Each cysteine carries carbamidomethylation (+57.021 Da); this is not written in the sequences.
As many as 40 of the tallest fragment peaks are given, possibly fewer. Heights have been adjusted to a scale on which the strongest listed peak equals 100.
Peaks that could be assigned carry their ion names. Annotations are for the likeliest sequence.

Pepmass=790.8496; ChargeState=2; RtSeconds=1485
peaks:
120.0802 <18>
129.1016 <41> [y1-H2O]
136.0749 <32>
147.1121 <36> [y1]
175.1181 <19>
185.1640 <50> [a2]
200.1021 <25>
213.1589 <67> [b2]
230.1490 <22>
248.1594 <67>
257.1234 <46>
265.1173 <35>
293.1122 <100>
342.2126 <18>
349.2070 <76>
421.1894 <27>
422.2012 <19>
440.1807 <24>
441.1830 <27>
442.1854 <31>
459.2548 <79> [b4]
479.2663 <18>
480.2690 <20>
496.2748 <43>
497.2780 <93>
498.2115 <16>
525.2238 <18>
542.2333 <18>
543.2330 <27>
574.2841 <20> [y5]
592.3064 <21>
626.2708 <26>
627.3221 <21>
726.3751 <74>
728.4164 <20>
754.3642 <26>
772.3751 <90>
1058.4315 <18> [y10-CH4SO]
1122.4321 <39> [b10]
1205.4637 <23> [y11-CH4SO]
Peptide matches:
* VLVM[Oxidation]GDM[Oxidation]NDDPTNK [very likely]
Mods: oxidation on M4 and oxidation on M7
Elemental formula: C63H105N17O26S2
Intensity explained: 25%
Backbone bonds with an ion: 5 of 13

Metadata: Sample origin: Prevotella intermedia ATCC 25611 = DSM 20706. Recorded for this sample: strain: ATCC 25611; medium: brain-heart infusion and tryptic soy broth with hemin, vitamin K and cysteine; time: 24 h growth. enzyme=trypsin. What were the spectra measured on? Orbitrap Fusion Lumos.